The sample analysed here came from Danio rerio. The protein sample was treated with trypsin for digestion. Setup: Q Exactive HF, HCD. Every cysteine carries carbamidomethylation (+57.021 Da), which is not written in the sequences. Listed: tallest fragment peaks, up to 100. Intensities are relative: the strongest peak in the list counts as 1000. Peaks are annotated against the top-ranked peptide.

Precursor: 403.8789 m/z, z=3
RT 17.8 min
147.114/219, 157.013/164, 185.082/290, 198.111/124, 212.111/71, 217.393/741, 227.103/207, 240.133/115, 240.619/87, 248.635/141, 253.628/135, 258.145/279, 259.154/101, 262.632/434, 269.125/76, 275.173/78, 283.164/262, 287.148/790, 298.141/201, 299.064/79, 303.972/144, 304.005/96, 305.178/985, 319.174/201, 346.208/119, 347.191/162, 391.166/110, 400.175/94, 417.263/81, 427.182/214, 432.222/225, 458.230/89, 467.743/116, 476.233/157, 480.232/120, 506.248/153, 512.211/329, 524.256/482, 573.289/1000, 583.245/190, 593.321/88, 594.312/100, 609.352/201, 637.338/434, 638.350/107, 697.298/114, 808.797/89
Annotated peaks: y(1) (147.114), y(3) (347.191), y(4) (476.233), y(5) (573.289), y(5)++ (287.148), b(3)++ (212.111), b(4) (524.256), b(4)++ (262.632), b(5) (637.338), b(5)++ (319.174), b(7)++ (432.222), b(8)++ (467.743), y(2)-H2O (258.145), y(4)-H2O (458.230), b(4)-H2O (506.248), b(4)-H2O++ (253.628), internal PE (227.103), internal PEA (298.141), internal PEAE (427.182)
Peptide call: HRETIPEAEK - near certain
Mods: none; Formula: C51H84N16O18; Precursor mass error: -0.1 ppm; Share of listed intensity explained: 52%; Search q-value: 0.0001; Organism: Danio rerio; Neutral mass: 1208.615 Da; Order taken from the database: H1-E3